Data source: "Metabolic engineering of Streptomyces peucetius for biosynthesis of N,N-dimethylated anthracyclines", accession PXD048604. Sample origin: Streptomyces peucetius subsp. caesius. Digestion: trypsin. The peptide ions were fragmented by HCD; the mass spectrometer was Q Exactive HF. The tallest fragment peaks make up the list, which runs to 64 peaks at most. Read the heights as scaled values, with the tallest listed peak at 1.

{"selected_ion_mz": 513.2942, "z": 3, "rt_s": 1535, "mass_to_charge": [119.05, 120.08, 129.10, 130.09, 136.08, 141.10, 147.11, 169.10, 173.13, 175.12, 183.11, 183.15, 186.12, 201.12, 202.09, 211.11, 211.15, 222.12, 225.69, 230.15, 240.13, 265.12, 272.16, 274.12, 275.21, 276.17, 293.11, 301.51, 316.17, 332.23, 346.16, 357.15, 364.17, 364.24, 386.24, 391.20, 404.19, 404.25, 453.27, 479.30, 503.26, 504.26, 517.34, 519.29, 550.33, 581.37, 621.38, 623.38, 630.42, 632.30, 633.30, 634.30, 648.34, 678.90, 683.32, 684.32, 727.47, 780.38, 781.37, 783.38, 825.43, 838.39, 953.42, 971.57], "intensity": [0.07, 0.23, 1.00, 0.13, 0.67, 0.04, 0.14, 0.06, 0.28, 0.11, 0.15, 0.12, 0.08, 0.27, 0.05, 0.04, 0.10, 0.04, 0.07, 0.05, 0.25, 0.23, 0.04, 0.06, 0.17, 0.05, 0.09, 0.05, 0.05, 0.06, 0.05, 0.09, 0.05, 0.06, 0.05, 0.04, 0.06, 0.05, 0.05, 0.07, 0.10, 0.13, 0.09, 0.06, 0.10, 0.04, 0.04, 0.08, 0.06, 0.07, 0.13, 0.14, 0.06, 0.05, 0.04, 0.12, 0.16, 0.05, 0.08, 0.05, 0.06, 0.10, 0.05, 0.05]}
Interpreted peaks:
| m/z | ion |
|---|---|
| 147.11 | y(1) |
| 275.21 | y(2) |
| 404.25 | y(3) |
| 517.34 | y(4) |
| 630.42 | y(5) |
| 727.47 | y(6) |
| 364.24 | y(6)^2+ |
| 623.38 | y(10)^2+ |
| 293.11 | b(2) |
| 211.11 | b(3)^2+ |
| 683.32 | b(5) |
| 129.10 | y(1)-18 |
| 130.09 | y(1)-17 |
| 386.24 | y(3)-18 |
| 550.33 | y(9)-18^2+ |
| 678.90 | y(11)-18^2+ |
| 404.19 | b(3)-17 |
| 265.12 | a(2) |
| 391.20 | int(KFD) |
| 453.27 | int(PLIE) |
| 519.29 | int(KFDK) |
| 581.37 | int(PLIEK) |
| 120.08 | imm(F) |
| 136.08 | imm(Y) |
Assignment: YEKFDKPLIEKK - 99%
PTMs: none
Elemental formula: C73H116N16O20
Calculated mass: 1536.8552 Da
Cleavages seen: 9 of 11
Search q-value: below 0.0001
Source protein: Substrate-binding domain-containing protein (OGH68_29060, A0ABY6IDM4)
Location: 59-70
Taxon: Streptomyces peucetius
Residues whose order the peaks leave open: Y1-E2, F4-D5